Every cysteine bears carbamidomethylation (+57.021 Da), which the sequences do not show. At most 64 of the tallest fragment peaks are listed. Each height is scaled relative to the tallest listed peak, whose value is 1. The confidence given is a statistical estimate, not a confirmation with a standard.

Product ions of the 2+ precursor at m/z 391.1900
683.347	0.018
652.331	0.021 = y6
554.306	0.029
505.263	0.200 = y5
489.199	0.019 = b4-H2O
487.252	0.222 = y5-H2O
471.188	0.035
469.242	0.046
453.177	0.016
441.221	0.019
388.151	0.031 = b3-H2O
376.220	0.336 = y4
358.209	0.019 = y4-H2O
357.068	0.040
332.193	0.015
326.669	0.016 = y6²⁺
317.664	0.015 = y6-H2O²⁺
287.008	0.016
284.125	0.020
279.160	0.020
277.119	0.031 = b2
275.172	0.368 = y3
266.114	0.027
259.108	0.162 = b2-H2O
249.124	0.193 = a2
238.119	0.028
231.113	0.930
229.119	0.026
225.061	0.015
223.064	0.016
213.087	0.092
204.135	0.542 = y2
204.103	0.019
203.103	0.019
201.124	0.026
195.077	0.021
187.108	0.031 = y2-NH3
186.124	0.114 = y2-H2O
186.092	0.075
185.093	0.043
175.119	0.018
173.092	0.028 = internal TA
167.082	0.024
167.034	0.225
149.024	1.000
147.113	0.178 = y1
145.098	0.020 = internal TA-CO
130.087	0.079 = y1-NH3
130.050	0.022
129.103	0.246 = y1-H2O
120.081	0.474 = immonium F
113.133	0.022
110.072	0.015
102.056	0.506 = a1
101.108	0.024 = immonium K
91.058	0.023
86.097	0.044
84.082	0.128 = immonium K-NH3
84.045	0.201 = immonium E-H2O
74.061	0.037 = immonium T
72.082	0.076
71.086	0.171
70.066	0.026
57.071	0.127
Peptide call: EFETAGK, probability 99%
Formula: C34H52N8O13; Theoretical neutral mass: 780.3654 Da; Cleavages seen: 6 of 6; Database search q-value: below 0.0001; Protein match: Scinderin like a (scinla, A0A671V536); Species: Sparus aurata; Observed mass: 780.365 Da; Residues the ladder does not order: none

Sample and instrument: The sample derives from Sparus aurata. Sample details: material: skin mucus; treatment: hypoxia. Digestion enzyme: trypsin. The instrument in this experiment was Q Exactive.